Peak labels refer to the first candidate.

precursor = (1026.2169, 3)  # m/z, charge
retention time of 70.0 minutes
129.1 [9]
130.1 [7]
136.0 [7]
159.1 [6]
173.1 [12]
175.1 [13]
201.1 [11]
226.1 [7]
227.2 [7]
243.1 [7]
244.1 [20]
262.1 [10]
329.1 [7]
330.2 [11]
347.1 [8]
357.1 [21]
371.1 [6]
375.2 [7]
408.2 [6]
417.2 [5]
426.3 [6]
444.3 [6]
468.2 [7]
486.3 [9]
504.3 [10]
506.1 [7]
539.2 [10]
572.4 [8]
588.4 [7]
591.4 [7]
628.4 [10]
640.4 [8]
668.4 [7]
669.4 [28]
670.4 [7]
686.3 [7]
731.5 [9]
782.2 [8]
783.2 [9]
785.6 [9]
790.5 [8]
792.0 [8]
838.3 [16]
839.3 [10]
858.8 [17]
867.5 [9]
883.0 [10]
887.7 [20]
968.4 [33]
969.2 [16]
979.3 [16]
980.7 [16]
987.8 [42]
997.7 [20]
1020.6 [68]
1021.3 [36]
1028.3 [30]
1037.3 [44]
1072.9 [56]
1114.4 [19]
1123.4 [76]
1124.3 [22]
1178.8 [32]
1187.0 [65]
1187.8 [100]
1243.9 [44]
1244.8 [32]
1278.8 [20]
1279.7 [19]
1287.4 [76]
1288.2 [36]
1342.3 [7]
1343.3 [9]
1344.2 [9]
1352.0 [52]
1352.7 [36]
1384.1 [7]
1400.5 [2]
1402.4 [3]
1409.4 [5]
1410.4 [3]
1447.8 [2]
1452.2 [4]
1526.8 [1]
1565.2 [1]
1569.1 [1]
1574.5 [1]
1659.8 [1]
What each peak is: y9²⁺ 588.4, y14²⁺ 838.3, y15²⁺ +V 887.7, y17²⁺ +AE 987.8, y18²⁺ +V 1037.3, y19²⁺ +A 1072.9, y20²⁺ +T 1123.4, y21²⁺ +Q 1187.0, y21³⁺ 792.0, y22²⁺ +L 1243.9, y23²⁺ +S 1287.4, y23³⁺ 858.8, y24²⁺ +E 1352.0, b3 +SSS 262.1, b4 +L 375.2, b5 +E 504.3, b6 +S 591.4, y18-H2O²⁺ 1028.3, y20-H2O²⁺ 1114.4, b3-H2O 244.1, b4-H2O 357.1, b5-H2O 486.3, b7-H2O 686.3, a4 347.1, y1 or b2 175.1, y26³⁺ or b27³⁺ 968.4, p-H2O³⁺ 1020.6
Interpretation: SSSLESLQTAVAEVTLNGNIPFHRPRPR 99%
Molecular formula: C133H218N42O42 | Error: +2.4 ppm | Share of listed intensity explained: 51% | Protein match: Partitioning defective 3 homolog (Pard3, Q99NH2) | Position in protein: 883-910 | Organism: Mus musculus | Neutral mass: 3075.629 Da | Order not shown by the fragments: A12-E13, T15-N19, I20-R28

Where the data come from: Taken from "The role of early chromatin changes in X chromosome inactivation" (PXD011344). Species of origin: Mus musculus. Experimental condition: strain: TX1072 female embryonic stem cell line or derived clone; material: embryonic stem cell nuclear extract; extract: anti-FLAG immunoprecipitation, on-bead digest. The proteins underwent trypsin digestion. Fragmentation was carried out by HCD, with Orbitrap Fusion as the instrument. Fragment tolerance: 0.5 m/z.